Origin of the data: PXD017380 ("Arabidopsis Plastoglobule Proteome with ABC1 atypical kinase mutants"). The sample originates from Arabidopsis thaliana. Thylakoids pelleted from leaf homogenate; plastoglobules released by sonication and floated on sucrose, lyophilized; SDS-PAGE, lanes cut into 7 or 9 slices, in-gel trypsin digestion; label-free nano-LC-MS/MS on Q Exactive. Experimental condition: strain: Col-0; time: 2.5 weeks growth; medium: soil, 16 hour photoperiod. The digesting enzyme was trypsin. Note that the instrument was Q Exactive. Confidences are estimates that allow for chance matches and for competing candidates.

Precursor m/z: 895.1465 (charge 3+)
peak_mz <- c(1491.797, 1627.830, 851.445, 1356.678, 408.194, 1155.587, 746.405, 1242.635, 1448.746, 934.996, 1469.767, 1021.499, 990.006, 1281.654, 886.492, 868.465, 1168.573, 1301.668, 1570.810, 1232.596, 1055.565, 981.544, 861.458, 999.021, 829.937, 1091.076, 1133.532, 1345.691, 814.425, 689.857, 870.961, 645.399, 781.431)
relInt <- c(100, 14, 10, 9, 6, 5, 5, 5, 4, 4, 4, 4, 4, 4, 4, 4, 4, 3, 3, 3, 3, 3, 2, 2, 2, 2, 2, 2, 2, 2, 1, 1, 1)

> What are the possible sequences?
#1 VFQQALQGAIGTLNSC(pam)LSNELHLR	90%

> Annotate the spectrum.
781.431: y6 | 868.465: y7 | 981.544: y8 | 1155.587: y9 | 1242.635: y10 | 1356.678: y11 | 1469.767: y12 | 1570.810: y13 | 1627.830: y14 | 814.425: y14++ | 870.961: y15++ | 934.996: y17++ | 999.021: y18++ | 1055.565: y19++ | 1091.076: y20++ | 851.445: y7-NH3 | 990.006: y18-H2O++

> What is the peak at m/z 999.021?
What appears at m/z 999.021 is y18++, namely the last 18 residues (QGAIGTLNSCLSNELHLR), charge 2+.

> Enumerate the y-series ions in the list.
y6, y7, y8, y9, y10, y11, y12, y13, y14, y15, y17, y18, y19 and y20.